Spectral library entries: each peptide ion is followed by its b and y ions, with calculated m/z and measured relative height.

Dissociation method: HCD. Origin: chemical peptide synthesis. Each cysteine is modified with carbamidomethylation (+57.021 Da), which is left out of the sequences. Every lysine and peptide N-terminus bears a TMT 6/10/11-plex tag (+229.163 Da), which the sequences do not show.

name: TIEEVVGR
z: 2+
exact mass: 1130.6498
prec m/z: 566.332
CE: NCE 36
# mass/charge	Intensity	ion
175.119	350	y1
232.140	90	y2
331.218	270	b1
401.227	10	y7^2+
430.277	280	y4
444.302	120	b2
559.320	250	y5
573.345	260	b3
688.362	180	y6
702.387	890	b4
801.446	1000	y7
900.524	230	b6
957.545	220	b7
$$$$

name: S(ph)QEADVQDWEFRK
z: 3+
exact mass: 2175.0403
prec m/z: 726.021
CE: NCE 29
# mass/charge	Intensity	ion
340.226	50	y3^2+
376.276	40	y1
397.169	20	b1
497.787	190	y5^2+
654.270	10	b3
668.864	100	y8^2+
726.378	1000	y9^2+
761.896	30	y10^2+
826.418	10	y11^2+
840.334	20	b5
890.447	20	y12^2+
1182.488	20	b8
$$$$

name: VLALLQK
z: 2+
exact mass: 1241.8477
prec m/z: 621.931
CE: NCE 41
# mass/charge	Intensity	ion
329.239	970	b1
376.276	540	y1
442.323	700	b2
504.334	540	y2
513.360	1000	b3
617.418	520	y3
626.444	730	b4
730.502	330	y4
739.528	330	b5
801.540	340	y5
867.586	120	b6
914.624	390	y6
$$$$

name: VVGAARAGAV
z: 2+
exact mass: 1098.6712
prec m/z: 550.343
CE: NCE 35
# mass/charge	Intensity	ion
118.086	90	y1
189.123	130	y2
246.145	40	y3
329.239	690	b1
392.256	370	b6^2+
427.774	70	b7^2+
428.307	240	b2
456.285	80	b8^2+
485.328	100	b3
491.803	170	b9^2+
544.320	50	y6
556.366	290	b4
615.357	60	y7
627.403	150	b5
672.379	520	y8
771.447	1000	y9
$$$$